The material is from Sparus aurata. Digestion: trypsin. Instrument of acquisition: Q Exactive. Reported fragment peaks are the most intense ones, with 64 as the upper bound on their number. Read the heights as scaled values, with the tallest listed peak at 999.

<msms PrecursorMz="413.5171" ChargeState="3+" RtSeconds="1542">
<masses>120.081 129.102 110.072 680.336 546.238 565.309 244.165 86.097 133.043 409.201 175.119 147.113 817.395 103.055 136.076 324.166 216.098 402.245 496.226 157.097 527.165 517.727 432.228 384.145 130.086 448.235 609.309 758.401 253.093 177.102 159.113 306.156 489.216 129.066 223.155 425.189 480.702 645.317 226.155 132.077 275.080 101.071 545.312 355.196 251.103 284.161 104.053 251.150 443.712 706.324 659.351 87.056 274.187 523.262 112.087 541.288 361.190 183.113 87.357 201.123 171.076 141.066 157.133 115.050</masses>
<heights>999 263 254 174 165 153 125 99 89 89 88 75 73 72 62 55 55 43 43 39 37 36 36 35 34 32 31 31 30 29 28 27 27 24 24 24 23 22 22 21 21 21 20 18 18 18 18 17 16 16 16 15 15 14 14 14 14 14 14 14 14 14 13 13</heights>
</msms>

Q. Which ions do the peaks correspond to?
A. y1 = 175.119, y2 = 274.187, y3 = 402.245, y4 = 565.309, y5 = 680.336, y6 = 817.395, y6++ = 409.201, y7++ = 489.216, y8++ = 517.727, y9++ = 546.238, y7-NH3++ = 480.702, a2 = 177.102, internal-GG-CO = 87.056, internal-GG = 115.050, internal-HD = 253.093, internal-GGC(cam) = 275.080, imm Q = 101.071, imm H = 110.072, imm R-NH3 = 112.087, imm F = 120.081, imm C(cam) = 133.043, imm Y = 136.076

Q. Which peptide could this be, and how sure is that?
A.
1. FGGC(cam)HDYQVR, probability 99%

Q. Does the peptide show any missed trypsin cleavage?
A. Zero.

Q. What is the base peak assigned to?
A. m/z 120.081 represents imm F, namely the immonium ion of phenylalanine.